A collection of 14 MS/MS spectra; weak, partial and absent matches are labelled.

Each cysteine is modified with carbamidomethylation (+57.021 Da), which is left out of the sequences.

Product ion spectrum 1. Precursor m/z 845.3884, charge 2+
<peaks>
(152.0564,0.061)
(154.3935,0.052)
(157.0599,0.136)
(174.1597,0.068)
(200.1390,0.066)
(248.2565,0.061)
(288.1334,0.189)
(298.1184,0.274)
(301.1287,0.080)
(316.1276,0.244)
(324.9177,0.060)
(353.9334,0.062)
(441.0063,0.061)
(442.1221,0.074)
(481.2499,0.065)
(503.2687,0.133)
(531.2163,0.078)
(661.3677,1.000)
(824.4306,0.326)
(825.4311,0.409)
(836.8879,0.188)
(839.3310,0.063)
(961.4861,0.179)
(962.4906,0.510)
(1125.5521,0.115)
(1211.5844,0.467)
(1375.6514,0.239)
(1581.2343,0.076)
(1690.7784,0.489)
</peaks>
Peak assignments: 661.3677 -> y5, 824.4306 -> y6 +Y, 961.4861 -> y7 +H, 481.2499 -> y7++, 1211.5844 -> y9 +SY, 316.1276 -> b2 +EW, 298.1184 -> b2-H2O, 288.1334 -> a2, 301.1287 -> int(YH)
Interpretation: EWYSYHYPELFR (prob. 90%)
Theoretical neutral mass: 1688.7623 Da
Error: -0.1 ppm
Species: Caenorhabditis elegans
Measured neutral mass: 1688.762 Da

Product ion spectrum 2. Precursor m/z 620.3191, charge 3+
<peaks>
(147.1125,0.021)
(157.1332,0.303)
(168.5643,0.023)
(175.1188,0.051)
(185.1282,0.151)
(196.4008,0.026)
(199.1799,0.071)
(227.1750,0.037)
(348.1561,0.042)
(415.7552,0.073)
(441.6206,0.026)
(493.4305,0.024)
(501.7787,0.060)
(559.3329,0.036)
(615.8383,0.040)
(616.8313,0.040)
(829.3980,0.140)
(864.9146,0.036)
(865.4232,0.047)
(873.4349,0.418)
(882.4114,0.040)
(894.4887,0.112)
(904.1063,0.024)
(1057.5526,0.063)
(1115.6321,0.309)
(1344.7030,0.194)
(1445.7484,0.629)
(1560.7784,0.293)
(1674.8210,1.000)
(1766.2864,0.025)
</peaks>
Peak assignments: 175.1188 -> y1 +R, 415.7552 -> y7++, 501.7787 -> y9++ +GD, 1115.6321 -> y10 +I, 615.8383 -> y11++ +D, 1344.7030 -> y12 +N, 1445.7484 -> y13 +T, 1560.7784 -> y14 +D, 1674.8210 -> y15 +N, 873.4349 -> y16++ +A, 185.1282 -> b2 +LA, 829.3980 -> y15-NH3++, 864.9146 -> y16-NH3++, 157.1332 -> a2, 865.4232 -> y16-NH3++ 13C
Interpretation: LANDTNDIGDRVIGMVR (prob. 99%)
Theoretical neutral mass: 1857.9367 Da
Error: -0.7 ppm
Species: Caenorhabditis elegans
Measured neutral mass: 1857.935 Da

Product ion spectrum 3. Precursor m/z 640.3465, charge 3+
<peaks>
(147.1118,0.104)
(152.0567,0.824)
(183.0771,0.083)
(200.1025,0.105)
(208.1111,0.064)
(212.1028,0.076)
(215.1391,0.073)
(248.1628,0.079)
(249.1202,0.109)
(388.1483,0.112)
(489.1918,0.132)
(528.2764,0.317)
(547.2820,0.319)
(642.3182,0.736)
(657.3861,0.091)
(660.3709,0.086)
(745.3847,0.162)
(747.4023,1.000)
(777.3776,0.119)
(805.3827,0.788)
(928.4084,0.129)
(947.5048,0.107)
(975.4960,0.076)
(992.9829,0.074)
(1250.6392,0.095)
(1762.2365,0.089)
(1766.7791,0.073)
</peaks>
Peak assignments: 147.1118 -> y1 +K, 248.1628 -> y2 +T, 547.2820 -> y5 +ANN, 660.3709 -> y6 +I, 747.4023 -> y7 +S, 947.5048 -> y9 +TV, 745.3847 -> b8
Interpretation: LPFATTGGVQTVSIANNTK (prob. 90%)
Theoretical neutral mass: 1918.0160 Da
Error: +0.9 ppm
Species: Caenorhabditis elegans
Measured neutral mass: 1918.018 Da

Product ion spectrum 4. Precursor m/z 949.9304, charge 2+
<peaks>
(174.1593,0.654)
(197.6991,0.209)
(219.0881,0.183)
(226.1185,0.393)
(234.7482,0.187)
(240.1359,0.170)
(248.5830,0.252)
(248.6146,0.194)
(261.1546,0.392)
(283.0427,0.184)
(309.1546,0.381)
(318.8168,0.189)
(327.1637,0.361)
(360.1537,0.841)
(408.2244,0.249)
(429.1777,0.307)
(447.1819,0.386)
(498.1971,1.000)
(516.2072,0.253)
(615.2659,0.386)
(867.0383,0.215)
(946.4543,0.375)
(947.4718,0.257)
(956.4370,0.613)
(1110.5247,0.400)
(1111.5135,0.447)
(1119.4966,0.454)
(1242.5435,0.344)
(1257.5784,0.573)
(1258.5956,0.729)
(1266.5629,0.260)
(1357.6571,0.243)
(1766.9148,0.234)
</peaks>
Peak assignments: 261.1546 -> y2 +NK, 956.4370 -> y9, 1119.4966 -> y10 +Y, 1266.5629 -> y11 +F, 360.1537 -> b3 +(-17.03)-QFT, 447.1819 -> b4 +S, 429.1777 -> b4-H2O, 516.2072 -> b5-H2O, 615.2659 -> b6-H2O
Interpretation: (-17.03)-QFTSSVFYGSDADHINK (prob. 90%)
Theoretical neutral mass: 1897.8483 Da
Error: -1.1 ppm
Species: Caenorhabditis elegans
Measured neutral mass: 1897.846 Da

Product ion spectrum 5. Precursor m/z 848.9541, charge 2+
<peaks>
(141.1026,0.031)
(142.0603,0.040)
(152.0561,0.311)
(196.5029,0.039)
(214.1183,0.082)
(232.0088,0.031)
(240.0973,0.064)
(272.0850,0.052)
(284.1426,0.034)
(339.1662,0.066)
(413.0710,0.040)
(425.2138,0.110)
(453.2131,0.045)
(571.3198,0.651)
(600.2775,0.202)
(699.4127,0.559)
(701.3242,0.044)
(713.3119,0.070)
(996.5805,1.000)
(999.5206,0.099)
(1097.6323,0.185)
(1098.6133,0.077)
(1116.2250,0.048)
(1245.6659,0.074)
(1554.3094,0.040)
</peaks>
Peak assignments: 699.4127 -> y6, 996.5805 -> y9 +PSI, 1097.6323 -> y10 +T, 240.0973 -> b2 +(-17.03)-QQ, 339.1662 -> b3 +V, 453.2131 -> b4 +N, 600.2775 -> b5 +F, 701.3242 -> b6 +T, 425.2138 -> a4, 214.1183 -> int(VN)
Interpretation: (-17.03)-QQVNFTPSIPQSVLR (prob. 90%)
Theoretical neutral mass: 1695.8944 Da
Error: -0.5 ppm
Species: Caenorhabditis elegans
Measured neutral mass: 1695.894 Da

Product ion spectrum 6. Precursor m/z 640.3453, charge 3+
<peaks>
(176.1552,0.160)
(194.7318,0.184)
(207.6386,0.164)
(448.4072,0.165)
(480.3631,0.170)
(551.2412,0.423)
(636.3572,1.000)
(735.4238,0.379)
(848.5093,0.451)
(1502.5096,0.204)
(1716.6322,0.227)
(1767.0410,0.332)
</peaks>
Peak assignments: 636.3572 -> y6, 735.4238 -> y7 +V, 848.5093 -> y8 +I
Interpretation: ELAEVSDDVIIVTSSLTK (prob. 60%)
Measured neutral mass: 1918.014 Da

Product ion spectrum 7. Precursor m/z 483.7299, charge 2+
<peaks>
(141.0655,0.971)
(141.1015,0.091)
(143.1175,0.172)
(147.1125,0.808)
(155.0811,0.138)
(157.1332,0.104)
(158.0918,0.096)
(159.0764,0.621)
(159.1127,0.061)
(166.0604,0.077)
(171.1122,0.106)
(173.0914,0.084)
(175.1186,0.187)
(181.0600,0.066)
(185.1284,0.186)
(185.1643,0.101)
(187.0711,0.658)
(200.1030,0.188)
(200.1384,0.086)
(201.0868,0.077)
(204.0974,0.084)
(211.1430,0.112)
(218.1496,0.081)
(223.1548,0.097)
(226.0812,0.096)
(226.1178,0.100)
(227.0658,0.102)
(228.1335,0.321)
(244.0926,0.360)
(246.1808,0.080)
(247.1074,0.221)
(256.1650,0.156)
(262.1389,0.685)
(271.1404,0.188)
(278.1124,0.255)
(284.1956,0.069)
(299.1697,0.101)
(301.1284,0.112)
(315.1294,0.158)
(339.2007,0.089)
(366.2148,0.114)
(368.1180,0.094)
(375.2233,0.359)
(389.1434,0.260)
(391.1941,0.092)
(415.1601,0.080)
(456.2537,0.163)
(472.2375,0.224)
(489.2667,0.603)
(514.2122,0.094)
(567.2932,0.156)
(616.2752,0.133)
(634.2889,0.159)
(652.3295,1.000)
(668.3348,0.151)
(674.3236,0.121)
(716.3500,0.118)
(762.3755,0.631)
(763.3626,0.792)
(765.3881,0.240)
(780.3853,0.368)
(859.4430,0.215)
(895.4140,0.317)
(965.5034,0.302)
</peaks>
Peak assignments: 147.1125 -> y1 +K, 262.1389 -> y2 +D, 375.2233 -> y3 +L, 489.2667 -> y4 +N, 652.3295 -> y5 +Y, 780.3853 -> y6 +Q, 895.4140 -> y7 +D, 187.0711 -> b2 +AD, 315.1294 -> b3 +Q, 472.2375 -> y4-NH3, 762.3755 -> y6-H2O, 763.3626 -> y6-NH3, 159.0764 -> a2, 200.1384 -> int(NL-CO), 228.1335 -> int(NL), 244.0926 -> int(DQ), 278.1124 -> int(YN), 391.1941 -> int(YNL)
Interpretation: ADQYNLDK (prob. 99%)
Theoretical neutral mass: 965.4454 Da
Error: -0.2 ppm
Species: Caenorhabditis elegans
Measured neutral mass: 965.445 Da

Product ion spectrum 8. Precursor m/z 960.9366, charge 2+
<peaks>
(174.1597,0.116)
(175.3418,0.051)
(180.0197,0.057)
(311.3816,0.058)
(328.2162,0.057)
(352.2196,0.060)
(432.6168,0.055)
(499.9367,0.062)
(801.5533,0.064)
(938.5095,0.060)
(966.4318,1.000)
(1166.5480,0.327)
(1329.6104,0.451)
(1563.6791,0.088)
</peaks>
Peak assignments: 966.4318 -> y7, 1166.5480 -> y9 +SL, 1329.6104 -> y10 +Y
Interpretation: EEVSFYSLPEYSEWR (prob. 60%)
Measured neutral mass: 1919.859 Da

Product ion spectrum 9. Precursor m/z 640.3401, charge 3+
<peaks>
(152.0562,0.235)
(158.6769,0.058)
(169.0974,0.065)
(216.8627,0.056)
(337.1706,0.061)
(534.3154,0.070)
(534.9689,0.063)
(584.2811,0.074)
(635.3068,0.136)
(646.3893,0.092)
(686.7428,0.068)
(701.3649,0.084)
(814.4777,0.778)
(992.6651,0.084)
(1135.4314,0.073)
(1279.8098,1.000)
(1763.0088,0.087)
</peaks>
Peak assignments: 646.3893 -> y6, 814.4777 -> y8 +PA, 701.3649 -> b6, 584.2811 -> b5-H2O
Interpretation: MQQLTVFQEPAVVSSVR (prob. 60%)
Measured neutral mass: 1917.998 Da

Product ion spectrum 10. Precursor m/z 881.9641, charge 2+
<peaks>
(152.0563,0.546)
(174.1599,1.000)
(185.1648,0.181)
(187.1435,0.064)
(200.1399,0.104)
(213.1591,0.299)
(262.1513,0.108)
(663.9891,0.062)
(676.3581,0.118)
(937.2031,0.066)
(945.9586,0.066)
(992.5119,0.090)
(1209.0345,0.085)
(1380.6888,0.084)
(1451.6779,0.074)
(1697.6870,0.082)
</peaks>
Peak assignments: 676.3581 -> y6, 1380.6888 -> y12, 1451.6779 -> y13 +A, 213.1591 -> b2 +VL, 185.1648 -> a2
Interpretation: VLVASNFNEIALDETK (prob. 90%)
Theoretical neutral mass: 1761.9149 Da
Error: -0.7 ppm
Species: Caenorhabditis elegans
Measured neutral mass: 1761.914 Da

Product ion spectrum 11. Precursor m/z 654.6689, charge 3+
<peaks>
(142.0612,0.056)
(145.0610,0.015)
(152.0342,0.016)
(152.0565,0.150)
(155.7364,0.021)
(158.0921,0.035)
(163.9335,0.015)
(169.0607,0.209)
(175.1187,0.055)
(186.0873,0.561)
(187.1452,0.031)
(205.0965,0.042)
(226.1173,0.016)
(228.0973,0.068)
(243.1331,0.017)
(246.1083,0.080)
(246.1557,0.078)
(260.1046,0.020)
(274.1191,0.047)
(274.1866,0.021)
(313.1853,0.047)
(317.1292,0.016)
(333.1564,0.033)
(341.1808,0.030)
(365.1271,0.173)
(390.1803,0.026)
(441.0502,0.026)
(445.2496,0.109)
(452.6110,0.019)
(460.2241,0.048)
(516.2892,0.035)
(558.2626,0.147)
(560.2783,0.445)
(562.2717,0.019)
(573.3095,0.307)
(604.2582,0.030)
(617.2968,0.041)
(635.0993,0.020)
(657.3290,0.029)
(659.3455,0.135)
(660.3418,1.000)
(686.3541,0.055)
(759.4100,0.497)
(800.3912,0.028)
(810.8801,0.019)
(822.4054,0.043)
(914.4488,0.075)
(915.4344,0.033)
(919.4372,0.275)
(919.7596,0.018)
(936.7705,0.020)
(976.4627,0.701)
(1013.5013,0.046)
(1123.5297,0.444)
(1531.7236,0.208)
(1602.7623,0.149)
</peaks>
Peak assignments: 659.3455 -> y12++, 759.4100 -> y14++ +LS, 317.1292 -> b3 +MGQ, 558.2626 -> b5 +QL, 915.4344 -> b8 +SNR, 822.4054 -> b15++
Interpretation: MGQQLSNRRNSQSVGATK (prob. 90%)
Theoretical neutral mass: 1960.9861 Da
Error: -0.6 ppm
Species: Caenorhabditis elegans
Measured neutral mass: 1960.985 Da

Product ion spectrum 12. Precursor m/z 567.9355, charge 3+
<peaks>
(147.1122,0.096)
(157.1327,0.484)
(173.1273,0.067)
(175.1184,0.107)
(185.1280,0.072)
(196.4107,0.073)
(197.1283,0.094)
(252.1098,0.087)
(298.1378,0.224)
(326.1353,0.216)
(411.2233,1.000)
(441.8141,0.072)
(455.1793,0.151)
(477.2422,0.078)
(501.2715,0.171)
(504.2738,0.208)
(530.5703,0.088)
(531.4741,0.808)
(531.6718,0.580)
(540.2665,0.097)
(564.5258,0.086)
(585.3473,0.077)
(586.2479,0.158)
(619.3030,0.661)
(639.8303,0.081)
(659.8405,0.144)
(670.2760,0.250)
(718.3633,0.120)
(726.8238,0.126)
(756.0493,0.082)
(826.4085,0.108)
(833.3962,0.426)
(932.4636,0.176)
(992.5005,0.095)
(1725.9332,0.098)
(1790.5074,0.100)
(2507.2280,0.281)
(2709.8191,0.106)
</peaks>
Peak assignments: 175.1184 -> y1 +R, 504.2738 -> y4 +ELS, 619.3030 -> y5 +D, 718.3633 -> y6 +V, 833.3962 -> y7 +D, 932.4636 -> y8 +V, 586.2479 -> b5, 455.1793 -> b4-NH3
Interpretation: EDINNPSVDVDELSR (prob. 99%)
Theoretical neutral mass: 1700.7853 Da
Error: -0.4 ppm
Species: Caenorhabditis elegans
Measured neutral mass: 1700.785 Da

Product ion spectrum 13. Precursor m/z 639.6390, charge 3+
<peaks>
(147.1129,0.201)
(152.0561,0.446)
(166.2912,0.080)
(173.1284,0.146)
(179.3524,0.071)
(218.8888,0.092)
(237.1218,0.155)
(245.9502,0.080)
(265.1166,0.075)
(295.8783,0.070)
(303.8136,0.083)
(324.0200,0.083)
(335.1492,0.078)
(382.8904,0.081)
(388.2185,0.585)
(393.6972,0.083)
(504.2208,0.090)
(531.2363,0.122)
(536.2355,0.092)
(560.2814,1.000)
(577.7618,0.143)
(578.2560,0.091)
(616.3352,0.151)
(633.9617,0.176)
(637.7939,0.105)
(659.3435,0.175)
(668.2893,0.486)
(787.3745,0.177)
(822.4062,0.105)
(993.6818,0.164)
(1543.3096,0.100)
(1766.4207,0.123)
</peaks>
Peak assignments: 147.1129 -> y1 +K, 388.2185 -> y4 +PSG, 616.3352 -> y6 +VE, 531.2363 -> b5, 668.2893 -> b6 +H, 504.2208 -> b10++, 577.7618 -> b11++ +F, 633.9617 -> precursor-NH3+++
Interpretation: (-17.03)-QGPHQHPGANFFVEPSGK (prob. 90%)
Theoretical neutral mass: 1915.8965 Da
Error: -0.7 ppm
Species: Caenorhabditis elegans
Measured neutral mass: 1915.895 Da

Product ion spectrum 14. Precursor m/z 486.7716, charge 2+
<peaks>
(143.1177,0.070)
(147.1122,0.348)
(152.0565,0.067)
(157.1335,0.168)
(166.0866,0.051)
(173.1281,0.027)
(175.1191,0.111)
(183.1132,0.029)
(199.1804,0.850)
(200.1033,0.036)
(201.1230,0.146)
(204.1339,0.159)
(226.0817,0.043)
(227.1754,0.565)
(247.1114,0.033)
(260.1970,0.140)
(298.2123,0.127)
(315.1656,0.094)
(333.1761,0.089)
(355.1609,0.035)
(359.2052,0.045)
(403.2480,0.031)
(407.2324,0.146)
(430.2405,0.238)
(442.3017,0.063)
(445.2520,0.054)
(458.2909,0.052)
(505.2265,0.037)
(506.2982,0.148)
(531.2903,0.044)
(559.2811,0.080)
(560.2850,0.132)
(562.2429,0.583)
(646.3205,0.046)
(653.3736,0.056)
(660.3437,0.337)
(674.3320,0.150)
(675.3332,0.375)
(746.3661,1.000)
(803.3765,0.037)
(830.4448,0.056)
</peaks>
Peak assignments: 147.1122 -> y1 +K, 204.1339 -> y2 +G, 333.1761 -> y3 +E, 505.2265 -> y5 +GD, 562.2429 -> y6 +G, 675.3332 -> y7 +I, 746.3661 -> y8 +A, 227.1754 -> b2 +LL, 298.2123 -> b3 +A, 315.1656 -> y3-H2O, 199.1804 -> a2
Interpretation: LLAIGGDEGK (prob. 99%)
Theoretical neutral mass: 971.5288 Da
Error: -0.1 ppm
Species: Caenorhabditis elegans
Measured neutral mass: 971.529 Da

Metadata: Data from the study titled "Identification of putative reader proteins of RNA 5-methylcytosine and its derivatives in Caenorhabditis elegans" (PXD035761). The sample was taken from Caenorhabditis elegans. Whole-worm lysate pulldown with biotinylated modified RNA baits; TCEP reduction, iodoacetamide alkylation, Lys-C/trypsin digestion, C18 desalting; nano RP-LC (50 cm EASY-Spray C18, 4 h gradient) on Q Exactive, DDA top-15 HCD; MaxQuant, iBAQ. The peptides come from proteins digested with trypsin. Run on Q Exactive. Fragments with a clear isotope pattern were recalculated as singly charged ions.